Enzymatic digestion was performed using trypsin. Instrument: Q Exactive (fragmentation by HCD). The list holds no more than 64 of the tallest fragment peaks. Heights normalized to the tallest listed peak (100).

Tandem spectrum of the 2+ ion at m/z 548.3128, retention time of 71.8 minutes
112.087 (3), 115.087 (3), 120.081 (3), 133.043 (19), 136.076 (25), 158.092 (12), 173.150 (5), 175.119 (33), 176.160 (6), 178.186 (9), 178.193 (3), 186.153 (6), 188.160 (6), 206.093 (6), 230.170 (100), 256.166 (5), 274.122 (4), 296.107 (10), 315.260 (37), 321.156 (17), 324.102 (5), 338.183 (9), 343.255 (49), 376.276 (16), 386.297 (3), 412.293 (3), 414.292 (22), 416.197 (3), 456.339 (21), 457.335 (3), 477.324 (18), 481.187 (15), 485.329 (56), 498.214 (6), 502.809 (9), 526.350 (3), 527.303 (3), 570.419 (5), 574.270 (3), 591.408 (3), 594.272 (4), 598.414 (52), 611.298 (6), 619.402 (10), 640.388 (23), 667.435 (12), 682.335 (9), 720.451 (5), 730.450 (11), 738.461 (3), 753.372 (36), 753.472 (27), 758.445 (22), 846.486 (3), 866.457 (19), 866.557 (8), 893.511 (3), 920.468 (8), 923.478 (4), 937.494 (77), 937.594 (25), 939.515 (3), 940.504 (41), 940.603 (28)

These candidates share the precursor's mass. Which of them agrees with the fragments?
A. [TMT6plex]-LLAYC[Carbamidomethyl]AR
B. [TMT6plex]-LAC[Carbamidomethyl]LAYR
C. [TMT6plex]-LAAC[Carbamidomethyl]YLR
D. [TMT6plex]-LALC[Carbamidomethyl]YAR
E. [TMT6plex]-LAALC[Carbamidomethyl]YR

Answer: E, [TMT6plex]-LAALC[Carbamidomethyl]YR. Matched b and y ions stand at 4 for A, 7 for B, 7 for C, 5 for D and 11 for E.

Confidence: very high, 99%
Peak identities: cleaved tag = 230.170, b3 = 485.329, b4 = 598.414, b1 = 343.255, a1 = 315.260, y6 = 753.372, y1 = 175.119, Imm-Y = 136.076, b5 = 758.445, b2 = 414.292, Imm-C(cam) = 133.043, y2-NH3 = 321.156, y3-NH3 = 481.187, y1-NH3 = 158.092, a5 = 730.450, int C[Carbamidomethyl]Y-CO = 296.107, y5 = 682.335, y2 = 338.183, y4 = 611.298, y3 = 498.214, int AAL = 256.166, int C[Carbamidomethyl]Y = 324.102, a4 = 570.419, y4-NH3 = 594.272, int LC[Carbamidomethyl] = 274.122, a3 = 457.335, Imm-R-NH3 = 112.087, int AALC[Carbamidomethyl] = 416.197, a2 = 386.297